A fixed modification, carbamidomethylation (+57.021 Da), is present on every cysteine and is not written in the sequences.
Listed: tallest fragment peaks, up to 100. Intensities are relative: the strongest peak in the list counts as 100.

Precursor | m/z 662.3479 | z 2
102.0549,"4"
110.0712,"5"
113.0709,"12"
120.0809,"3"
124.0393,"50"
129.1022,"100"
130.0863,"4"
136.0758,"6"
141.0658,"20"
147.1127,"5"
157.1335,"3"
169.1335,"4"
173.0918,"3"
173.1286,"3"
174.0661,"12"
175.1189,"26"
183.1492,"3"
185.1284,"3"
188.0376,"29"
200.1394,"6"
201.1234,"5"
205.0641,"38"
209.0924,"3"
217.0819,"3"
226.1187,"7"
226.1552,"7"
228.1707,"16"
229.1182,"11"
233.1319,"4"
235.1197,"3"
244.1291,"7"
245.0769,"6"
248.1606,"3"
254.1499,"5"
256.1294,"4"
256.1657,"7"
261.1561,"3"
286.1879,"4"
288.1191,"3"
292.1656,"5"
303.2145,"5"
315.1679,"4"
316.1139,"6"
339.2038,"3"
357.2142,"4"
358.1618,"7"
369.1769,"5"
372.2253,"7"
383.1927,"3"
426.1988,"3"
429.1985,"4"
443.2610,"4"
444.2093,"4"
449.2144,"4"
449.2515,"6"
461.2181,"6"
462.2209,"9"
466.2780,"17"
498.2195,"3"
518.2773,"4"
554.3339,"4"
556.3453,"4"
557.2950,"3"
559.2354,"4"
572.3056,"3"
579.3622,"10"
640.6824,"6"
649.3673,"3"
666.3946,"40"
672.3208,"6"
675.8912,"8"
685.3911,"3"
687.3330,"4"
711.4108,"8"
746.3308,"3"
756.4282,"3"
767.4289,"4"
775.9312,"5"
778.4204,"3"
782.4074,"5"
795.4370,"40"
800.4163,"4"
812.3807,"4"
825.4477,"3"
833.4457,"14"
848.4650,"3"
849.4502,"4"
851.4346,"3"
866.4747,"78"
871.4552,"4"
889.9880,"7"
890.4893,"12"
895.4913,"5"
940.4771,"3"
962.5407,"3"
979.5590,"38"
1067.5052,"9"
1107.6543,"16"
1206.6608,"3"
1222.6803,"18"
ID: unidentified
Measured neutral mass: 1322.681 Da

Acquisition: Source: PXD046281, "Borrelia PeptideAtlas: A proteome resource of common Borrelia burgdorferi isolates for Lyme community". The material is from Borreliella burgdorferi. Conditions of this sample: run type: fraction series; strain: B31-5A4; extract: total proteome, high pH reversed-phase fractionation; fraction: fraction 11.